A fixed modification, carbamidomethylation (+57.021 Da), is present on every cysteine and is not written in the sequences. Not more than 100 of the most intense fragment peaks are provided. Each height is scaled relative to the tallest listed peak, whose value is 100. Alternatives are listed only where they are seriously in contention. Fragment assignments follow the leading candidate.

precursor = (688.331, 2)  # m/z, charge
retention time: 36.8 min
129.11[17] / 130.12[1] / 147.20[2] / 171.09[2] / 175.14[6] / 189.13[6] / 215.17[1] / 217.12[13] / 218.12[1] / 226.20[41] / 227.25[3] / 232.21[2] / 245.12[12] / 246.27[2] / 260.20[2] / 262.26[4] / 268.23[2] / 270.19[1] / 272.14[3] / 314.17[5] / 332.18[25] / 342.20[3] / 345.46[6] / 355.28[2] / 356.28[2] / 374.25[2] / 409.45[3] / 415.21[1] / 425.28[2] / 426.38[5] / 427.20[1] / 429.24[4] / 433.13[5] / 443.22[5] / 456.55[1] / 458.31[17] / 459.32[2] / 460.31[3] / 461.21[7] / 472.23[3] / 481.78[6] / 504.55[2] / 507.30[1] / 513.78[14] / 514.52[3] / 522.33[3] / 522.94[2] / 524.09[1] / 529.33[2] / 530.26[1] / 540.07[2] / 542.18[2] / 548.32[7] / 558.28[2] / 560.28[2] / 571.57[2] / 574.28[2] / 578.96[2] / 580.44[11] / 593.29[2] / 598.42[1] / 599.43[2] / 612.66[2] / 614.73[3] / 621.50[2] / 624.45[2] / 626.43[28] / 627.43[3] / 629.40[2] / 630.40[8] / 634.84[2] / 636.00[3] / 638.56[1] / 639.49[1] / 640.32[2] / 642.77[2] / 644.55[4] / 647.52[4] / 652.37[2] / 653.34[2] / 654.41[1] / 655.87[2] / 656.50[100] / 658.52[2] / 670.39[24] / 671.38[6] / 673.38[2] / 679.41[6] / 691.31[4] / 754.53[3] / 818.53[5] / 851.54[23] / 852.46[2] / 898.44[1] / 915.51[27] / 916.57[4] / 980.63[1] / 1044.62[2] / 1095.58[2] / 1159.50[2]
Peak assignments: 175.14: y_1, 189.13: a_2, 217.12: b_2, 245.12: y_2-NH3, 262.26: y_2, 314.17: b_3-H2O, 332.18: b_3, 433.13: a_4, 443.22: b_4-H2O, 458.31: y_8++, 461.21: b_4, 513.78: y_9-H2O++, 522.33: y_4, 522.94: y_9++, 558.28: b_5, 580.44: y_10++, 679.41: parent-H2O++, 818.53: y_7, 915.51: y_8, 916.57: y_8 13C
Matches:
* SEDEPKPALM[Oxidation]SR (very strong)
Formula: C56H94N16O22S; Monoisotopic mass: 1374.6449 Da; Share of listed intensity explained: 30%; Backbone bonds with an ion: 7 of 11

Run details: This sample is of Salmonella phage SPN3US origin. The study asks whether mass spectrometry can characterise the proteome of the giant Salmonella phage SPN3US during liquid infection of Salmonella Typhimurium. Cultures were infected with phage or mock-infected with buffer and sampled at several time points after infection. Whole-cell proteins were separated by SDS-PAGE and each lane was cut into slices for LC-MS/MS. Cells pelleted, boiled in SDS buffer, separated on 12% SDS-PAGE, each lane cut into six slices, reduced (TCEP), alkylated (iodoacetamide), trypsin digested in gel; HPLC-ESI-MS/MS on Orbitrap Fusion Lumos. Sample conditions: material: cells; medium: M9CA medium with glucose. Protein cleavage by trypsin. Note that the instrument was Orbitrap Fusion Lumos. Low-resolution MS/MS; allow 0.5 m/z on fragment masses.